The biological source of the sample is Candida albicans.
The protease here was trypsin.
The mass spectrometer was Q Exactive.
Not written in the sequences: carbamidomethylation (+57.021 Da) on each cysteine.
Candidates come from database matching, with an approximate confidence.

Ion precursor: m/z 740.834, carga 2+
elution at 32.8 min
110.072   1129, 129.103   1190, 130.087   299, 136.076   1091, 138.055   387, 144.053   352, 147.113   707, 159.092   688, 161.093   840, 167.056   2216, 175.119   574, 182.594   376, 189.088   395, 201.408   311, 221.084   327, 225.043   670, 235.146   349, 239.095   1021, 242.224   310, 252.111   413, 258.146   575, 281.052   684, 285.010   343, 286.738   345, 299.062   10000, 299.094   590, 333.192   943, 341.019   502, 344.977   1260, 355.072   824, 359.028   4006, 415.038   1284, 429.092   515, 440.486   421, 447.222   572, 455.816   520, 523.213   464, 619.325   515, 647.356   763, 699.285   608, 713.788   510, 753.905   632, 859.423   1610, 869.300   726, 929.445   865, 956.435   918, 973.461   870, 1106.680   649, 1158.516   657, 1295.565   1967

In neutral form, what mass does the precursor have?
1479.653 Da, i.e. (m/z − 1.00728) × 2.

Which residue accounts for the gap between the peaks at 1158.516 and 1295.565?
Gap of 137.049 observed, consistent with residue mass 137.059 for histidine (H).

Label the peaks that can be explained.
147.11 -> y1 | 333.19 -> y2 | 619.33 -> y5 | 929.45 -> y7 | 1158.52 -> y9 | 1295.57 -> y10 | 699.29 -> b6 | 129.10 -> y1-18 | 130.09 -> y1-17 | 110.07 -> imm H | 136.08 -> imm Y | 159.09 -> imm W

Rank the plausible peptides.
ANHDNFYTGQWK - 99%

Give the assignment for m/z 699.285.
Peak m/z 699.285 -> b6: the first 6 residues (ANHDNF), charge 1+.

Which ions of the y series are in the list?
y1, y2, y5, y7, y9 and y10.

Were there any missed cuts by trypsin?
Zero missed sites.

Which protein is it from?
F-actin-capping protein subunit alpha (CAP01, Q5A893), residues 151 to 162.